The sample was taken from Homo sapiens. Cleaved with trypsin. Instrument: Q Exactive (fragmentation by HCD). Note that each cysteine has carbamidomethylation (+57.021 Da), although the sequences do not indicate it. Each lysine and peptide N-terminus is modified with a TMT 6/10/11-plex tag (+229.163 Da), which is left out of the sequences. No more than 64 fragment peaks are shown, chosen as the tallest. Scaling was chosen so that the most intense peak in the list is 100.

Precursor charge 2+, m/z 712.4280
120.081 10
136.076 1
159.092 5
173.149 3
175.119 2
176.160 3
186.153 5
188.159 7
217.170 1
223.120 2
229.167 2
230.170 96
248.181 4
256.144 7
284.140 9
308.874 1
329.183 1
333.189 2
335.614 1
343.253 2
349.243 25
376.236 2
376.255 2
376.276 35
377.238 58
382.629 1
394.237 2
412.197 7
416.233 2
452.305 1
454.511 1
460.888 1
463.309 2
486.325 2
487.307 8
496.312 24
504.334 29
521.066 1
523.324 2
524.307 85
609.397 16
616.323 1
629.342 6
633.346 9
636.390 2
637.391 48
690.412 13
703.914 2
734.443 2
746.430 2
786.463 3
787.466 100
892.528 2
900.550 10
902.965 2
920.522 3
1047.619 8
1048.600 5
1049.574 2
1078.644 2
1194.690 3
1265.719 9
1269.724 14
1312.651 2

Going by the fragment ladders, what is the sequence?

The neutral mass calculated from the precursor m/z 712.4280 and charge 2+ is 1422.841 Da.

The y series is read from the C-terminus and starts from water plus a proton (19.018):
y1 376.276: +357.258 = K(+229.16)
y2 504.334: +128.058 = Q
y3 690.412: +186.078 = W
y4 787.466: +97.054 = P
y5 900.550: +113.084 = L/I
y6 1047.619: +147.069 = F
From the last y ion to the whole peptide (MH+): 376.23 = F with the terminal +229.16

b series, N-terminal residue first, counted from a proton (1.007):
b1 377.238: +376.231 = F with the terminal +229.16
b2 524.307: +147.069 = F
b3 637.391: +113.084 = L/I
b4 734.443: +97.052 = P
b5 920.522: +186.079 = W
The whole peptide (MH+ - H2O) lies 485.32 above the last b ion, matching a gap that may be K(+229.16) + Q (this step gives no order)

We match the spectrum to FFLPWQK, calculated mass 1422.843 Da. Telling L from I takes more than these masses.

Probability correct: 0.99
What each peak is:
120.081: F immonium
159.092: W immonium
230.170: tag ion
256.144: internal PW-28
284.140: internal PW
349.243: a(1)
376.276: y(1)
377.238: b(1)
394.237: y(4)^2+
412.197: internal PWQ
486.325: y(2)-18
487.307: y(2)-17
496.312: a(2)
504.334: y(2)
524.307: b(2)
609.397: a(3)
637.391: b(3)
690.412: y(3)
703.914: precursor-17^2+
734.443: b(4)
787.466: y(4)
892.528: a(5)
900.550: y(5)
920.522: b(5)
1047.619: y(6)